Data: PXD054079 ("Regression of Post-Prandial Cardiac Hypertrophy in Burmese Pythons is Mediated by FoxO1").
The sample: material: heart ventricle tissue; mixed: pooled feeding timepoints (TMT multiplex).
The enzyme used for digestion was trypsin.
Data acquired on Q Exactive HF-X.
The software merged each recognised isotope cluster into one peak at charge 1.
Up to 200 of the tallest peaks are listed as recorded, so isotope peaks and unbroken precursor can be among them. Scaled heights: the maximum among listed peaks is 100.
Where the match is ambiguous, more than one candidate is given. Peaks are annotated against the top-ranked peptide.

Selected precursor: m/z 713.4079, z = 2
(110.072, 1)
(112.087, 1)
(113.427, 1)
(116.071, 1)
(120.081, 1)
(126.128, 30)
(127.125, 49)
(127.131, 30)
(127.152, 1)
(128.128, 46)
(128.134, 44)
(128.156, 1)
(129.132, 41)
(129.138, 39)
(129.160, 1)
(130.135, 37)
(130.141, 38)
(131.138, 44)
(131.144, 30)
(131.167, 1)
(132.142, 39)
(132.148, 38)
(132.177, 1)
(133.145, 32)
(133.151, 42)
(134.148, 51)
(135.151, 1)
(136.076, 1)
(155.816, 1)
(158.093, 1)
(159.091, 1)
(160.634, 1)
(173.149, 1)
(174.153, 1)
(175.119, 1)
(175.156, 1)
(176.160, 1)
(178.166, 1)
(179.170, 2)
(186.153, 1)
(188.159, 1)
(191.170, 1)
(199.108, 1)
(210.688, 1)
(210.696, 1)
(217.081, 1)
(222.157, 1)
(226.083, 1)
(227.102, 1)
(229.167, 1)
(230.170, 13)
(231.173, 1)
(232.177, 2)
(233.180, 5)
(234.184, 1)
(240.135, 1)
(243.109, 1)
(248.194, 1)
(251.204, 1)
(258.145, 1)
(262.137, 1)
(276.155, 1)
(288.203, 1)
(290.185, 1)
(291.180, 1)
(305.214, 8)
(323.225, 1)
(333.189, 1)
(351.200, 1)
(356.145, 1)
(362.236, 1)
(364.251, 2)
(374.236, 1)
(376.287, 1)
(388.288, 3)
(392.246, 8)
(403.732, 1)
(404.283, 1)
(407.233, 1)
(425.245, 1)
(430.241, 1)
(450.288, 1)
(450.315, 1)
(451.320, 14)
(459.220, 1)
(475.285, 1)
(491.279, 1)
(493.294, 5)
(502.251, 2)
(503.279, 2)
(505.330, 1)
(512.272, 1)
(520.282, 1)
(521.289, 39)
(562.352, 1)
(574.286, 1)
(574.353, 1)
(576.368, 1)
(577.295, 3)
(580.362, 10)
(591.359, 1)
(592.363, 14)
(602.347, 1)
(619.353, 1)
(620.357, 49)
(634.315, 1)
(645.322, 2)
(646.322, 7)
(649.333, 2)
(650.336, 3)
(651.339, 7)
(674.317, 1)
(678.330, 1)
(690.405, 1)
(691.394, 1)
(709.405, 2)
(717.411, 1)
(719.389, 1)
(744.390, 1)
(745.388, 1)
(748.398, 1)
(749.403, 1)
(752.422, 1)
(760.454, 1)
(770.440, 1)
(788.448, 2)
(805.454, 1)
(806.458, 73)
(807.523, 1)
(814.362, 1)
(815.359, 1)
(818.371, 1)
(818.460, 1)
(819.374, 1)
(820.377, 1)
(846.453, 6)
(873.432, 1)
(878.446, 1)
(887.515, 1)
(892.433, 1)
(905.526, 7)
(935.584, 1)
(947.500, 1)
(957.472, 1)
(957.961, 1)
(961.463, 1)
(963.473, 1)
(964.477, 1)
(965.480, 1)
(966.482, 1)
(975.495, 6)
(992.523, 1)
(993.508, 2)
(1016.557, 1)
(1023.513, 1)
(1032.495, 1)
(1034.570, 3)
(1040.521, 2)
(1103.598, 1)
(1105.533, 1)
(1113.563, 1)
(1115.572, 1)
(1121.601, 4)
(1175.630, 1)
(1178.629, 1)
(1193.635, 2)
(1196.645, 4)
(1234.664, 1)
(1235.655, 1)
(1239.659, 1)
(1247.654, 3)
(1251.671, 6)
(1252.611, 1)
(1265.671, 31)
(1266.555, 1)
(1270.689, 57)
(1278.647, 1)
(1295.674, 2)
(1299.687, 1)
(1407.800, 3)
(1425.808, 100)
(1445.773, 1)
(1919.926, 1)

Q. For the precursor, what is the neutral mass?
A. The value is 1424.801 Da, the product of (m/z − 1.00728) and 2.

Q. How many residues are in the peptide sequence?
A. Residues: 7.

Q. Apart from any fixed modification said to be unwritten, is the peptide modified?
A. Yes, this peptide has a TMTpro tag on the N-terminus and a TMTpro tag on K7.

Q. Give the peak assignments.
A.
126.13,reporter ion
127.13,reporter ion
127.13,reporter ion
128.13,reporter ion
128.13,reporter ion
129.13,reporter ion
129.14,reporter ion
130.14,reporter ion
130.14,reporter ion
131.14,reporter ion
131.14,reporter ion
132.14,reporter ion
132.15,reporter ion
133.15,reporter ion
133.15,reporter ion
134.15,reporter ion
135.15,reporter ion
199.11,internal PE-CO
227.10,internal PE
305.21,tag ion
356.15,internal PEE
364.25,a1
392.25,b1
403.73,y4++
451.32,y1
493.29,a2
503.28,b2-H2O
521.29,b2
562.35,y2-H2O
580.36,y2
592.36,a3
602.35,b3-H2O
620.36,b3
691.39,y3-H2O
709.41,y3
717.41,b4
788.45,y4-H2O
806.46,y4
818.46,a5
846.45,b5
887.52,y5-H2O
905.53,y5
947.50,a6
975.50,b6
1016.56,y6-H2O
1034.57,y6
1425.81,precursor

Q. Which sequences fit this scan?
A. (tmtpro)-SEVPEEK(tmtpro)
Assignment confidence: near certain

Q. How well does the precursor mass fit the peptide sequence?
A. m/z calculated: 713.4077. Resulting error: +0.3 ppm.

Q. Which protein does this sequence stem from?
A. Calcium-transporting ATPase (ATP2B4, A0A9F5IN79), residues 263 to 269.